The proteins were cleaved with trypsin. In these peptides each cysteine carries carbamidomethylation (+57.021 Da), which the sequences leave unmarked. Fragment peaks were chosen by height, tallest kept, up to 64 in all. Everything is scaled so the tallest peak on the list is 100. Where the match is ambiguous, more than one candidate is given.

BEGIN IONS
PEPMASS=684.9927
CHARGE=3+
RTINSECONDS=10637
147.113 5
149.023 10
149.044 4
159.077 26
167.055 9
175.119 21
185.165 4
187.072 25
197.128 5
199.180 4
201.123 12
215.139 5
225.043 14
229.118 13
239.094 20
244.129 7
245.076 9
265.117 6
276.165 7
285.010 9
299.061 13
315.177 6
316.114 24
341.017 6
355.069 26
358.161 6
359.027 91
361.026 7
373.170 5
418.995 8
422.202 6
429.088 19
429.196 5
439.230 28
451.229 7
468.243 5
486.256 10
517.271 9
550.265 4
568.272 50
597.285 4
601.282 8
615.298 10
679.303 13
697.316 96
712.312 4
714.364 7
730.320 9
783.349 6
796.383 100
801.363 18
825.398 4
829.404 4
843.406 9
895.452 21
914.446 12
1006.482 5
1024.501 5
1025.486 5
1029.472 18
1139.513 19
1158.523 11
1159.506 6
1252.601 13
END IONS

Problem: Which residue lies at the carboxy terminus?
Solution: Arginine (R)

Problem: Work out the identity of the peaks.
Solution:
- 175.119: y1 +R
- 276.165: y2 +T
- 439.230: y3 +Y
- 568.272: y4 +E
- 697.316: y5 +E
- 796.383: y6 +V
- 895.452: y7 +V
- 1024.501: y8 +E
- 1139.513: y9 +D
- 1252.601: y10 +I
- 187.072: b2 +DA
- 316.114: b3 +E
- 429.196: b4 +I
- 801.363: b7 +DKE
- 914.446: b8 +I
- 1029.472: b9 +D
- 1158.523: b10 +E
- 422.202: y3-17
- 550.265: y4-18
- 1006.482: y8-18
- 783.349: b7-18
- 159.077: a2
- 201.123: internal-ID-28
- 229.118: internal-ID
- 244.129: internal-DK
- 245.076: internal-DE
- 265.117: internal-YT
- 358.161: internal-EID
- 373.170: internal-DKE
- 486.256: internal-EIDK

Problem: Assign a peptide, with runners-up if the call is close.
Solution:
1) DAEIDKEIDEVVEEYTR - very strong

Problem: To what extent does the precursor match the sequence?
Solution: From the calculated m/z, 684.9918, an error of +1.3 ppm follows.

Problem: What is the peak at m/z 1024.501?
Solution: The m/z 1024.501 peak is y8, meaning the last 8 residues (EVVEEYTR), charge 1+.

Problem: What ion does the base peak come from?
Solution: m/z 796.383 is due to y6, that is, the last 6 residues (VEEYTR), charge 1+.

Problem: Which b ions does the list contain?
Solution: b2, b3, b4, b7, b8, b9 and b10.